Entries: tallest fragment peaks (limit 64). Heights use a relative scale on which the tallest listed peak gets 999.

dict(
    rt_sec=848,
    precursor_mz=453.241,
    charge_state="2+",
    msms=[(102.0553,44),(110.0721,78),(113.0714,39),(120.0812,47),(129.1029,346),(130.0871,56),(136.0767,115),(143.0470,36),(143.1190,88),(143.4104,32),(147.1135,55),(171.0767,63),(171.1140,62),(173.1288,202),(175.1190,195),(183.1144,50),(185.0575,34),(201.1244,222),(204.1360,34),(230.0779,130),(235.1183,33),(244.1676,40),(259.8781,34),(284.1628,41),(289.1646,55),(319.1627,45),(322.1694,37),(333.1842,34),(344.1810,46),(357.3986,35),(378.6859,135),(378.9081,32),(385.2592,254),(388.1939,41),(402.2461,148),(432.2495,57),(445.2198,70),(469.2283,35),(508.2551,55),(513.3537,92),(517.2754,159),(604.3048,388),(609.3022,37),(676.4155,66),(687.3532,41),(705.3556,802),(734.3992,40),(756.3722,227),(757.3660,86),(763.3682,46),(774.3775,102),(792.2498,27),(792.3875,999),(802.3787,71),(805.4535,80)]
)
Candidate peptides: {"ISTSDLNR": "99%"}
Modified residues: none | Explained intensity: 54% | Backbone bonds with an ion: 7 of 7 | From protein: GTPase Der (der, A0A1M6HI65) | Residues: 355-362 | Observed mass: 904.467 Da | Residues the ladder does not order: none
Assignments: 173.13 [a2], 175.12 [y1], 183.11 [b2-18], 201.12 [b2], 284.16 [b3-18], 289.16 [y2], 344.18 [y6-18^2], 402.25 [y3], 517.28 [y4], 604.30 [y5], 687.35 [y6-18], 705.36 [y6], 774.38 [y7-18], 792.39 [y7]

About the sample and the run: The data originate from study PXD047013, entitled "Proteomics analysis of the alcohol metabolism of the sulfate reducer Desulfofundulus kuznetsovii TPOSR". The origin of the sample is Desulfofundulus sp. TPOSR. Sample conditions: strain: TPOSR (DSM 110707); genome: GCF_011393055.1; material: cells; treatment: lactate (20 mM) as electron donor; time: mid-exponential phase. Protease for the digest: trypsin. The instrument was Orbitrap Exploris 480, and the fragmentation method was HCD.